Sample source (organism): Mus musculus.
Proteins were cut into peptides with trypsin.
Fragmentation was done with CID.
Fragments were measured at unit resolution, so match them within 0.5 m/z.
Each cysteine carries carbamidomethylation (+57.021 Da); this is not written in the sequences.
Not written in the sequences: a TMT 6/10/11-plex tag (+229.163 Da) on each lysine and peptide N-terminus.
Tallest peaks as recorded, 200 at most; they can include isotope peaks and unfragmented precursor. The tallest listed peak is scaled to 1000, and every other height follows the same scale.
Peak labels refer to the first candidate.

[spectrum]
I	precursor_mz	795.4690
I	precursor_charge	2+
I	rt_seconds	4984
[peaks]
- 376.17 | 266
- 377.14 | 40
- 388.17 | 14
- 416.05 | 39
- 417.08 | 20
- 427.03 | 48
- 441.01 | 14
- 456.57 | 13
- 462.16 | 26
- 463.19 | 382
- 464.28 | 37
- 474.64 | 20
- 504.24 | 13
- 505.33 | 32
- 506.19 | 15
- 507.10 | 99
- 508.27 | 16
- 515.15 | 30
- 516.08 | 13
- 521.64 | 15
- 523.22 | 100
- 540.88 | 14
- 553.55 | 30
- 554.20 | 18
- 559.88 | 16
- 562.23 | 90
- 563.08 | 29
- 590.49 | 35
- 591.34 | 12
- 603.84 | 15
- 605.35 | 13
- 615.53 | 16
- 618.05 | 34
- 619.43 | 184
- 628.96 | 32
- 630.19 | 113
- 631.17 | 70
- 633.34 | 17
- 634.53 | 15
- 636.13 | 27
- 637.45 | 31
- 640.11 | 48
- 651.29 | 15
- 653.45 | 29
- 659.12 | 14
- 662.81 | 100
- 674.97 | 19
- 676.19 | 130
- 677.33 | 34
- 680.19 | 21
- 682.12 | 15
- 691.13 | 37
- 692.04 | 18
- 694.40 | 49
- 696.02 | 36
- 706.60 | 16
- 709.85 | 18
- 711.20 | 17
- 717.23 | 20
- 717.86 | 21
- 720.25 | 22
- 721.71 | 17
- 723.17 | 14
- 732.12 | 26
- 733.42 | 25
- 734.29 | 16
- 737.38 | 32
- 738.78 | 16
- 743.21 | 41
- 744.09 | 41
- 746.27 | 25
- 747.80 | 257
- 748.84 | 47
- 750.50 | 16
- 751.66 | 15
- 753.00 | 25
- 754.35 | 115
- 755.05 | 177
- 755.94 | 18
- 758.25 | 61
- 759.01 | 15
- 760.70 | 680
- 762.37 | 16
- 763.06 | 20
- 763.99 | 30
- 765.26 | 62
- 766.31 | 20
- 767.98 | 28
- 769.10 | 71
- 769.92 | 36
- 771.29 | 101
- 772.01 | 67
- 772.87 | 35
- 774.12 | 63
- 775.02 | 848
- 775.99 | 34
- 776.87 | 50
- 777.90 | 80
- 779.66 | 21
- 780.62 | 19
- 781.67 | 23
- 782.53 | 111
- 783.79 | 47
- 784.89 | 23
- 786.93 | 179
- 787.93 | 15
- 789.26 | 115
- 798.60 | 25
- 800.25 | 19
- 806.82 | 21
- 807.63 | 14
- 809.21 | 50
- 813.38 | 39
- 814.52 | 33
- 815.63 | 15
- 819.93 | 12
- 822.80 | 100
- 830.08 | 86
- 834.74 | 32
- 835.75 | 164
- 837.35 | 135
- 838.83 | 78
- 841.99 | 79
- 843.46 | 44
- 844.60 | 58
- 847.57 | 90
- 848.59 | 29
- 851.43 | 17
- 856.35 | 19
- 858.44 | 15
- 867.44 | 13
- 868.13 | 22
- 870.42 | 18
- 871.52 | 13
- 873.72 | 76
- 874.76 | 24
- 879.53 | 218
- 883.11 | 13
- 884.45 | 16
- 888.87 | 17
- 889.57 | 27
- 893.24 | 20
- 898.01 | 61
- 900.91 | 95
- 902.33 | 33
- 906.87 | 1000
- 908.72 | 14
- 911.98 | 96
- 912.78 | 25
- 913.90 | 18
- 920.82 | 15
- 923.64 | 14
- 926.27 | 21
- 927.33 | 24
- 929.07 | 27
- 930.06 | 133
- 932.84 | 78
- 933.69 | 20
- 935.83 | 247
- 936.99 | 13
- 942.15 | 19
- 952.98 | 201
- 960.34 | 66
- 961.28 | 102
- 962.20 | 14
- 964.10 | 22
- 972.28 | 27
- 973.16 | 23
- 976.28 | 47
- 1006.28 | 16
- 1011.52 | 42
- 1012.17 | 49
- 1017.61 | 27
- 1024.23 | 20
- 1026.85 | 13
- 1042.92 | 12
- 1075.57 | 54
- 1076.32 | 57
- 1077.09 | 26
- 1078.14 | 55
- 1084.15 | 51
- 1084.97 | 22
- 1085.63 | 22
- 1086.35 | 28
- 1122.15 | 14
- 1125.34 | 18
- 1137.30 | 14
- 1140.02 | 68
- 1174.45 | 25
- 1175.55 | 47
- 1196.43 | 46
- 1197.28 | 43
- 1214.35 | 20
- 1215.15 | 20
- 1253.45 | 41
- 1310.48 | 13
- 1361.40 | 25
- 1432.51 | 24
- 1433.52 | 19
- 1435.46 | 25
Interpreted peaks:
376.17  y1
505.33  y2
847.57  y5
1075.57  y7
630.19  b3
844.60  b5
1085.63  b7
377.14  y1 iso1
848.59  y5 iso1
Proposed peptide: WVDITQLEK [high]
Theoretical neutral mass: 1588.9230 Da; Explained intensity: 6%; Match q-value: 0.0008; Protein match: TBC1 domain family member 9 (Tbc1d9, Q3UYK3); Neutral mass: 1588.923 Da; Residues whose order the peaks leave open: W1-V2, Q6-L7